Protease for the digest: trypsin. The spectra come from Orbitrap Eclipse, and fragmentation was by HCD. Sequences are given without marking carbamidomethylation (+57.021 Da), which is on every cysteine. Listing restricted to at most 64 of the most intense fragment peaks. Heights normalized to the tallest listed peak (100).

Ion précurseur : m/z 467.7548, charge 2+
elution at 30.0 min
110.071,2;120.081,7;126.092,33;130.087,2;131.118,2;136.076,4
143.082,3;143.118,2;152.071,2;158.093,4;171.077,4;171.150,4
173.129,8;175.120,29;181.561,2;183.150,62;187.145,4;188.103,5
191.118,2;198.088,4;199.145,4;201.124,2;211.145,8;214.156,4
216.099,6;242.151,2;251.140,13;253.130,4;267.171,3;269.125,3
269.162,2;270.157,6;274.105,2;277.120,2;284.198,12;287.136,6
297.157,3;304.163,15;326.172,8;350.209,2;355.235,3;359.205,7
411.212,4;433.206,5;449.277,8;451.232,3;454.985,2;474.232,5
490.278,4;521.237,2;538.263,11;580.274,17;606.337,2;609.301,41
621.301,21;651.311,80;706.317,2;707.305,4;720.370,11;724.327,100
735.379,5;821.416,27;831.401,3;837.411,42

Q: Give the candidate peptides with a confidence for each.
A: LK[Acetyl]AFEER 99%

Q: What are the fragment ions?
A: y1 at 175.120 | y2 at 304.163 | y3 at 433.206 | y4 at 580.274 | y5 at 651.311 | y6 at 821.416 | y6++ at 411.212 | b2 at 284.198 | b3 at 355.235 | y1-NH3 at 158.093 | y2-NH3 at 287.136 | b2-NH3 at 267.171 | imm F at 120.081 | imm K(ac)-NH3 at 126.092 | imm K(ac) at 143.118

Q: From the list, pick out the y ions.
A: y1, y2, y3, y4, y5 and y6.

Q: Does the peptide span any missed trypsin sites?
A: None present.

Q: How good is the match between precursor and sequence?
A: The error is +3.3 ppm relative to the theoretical m/z of 467.7533.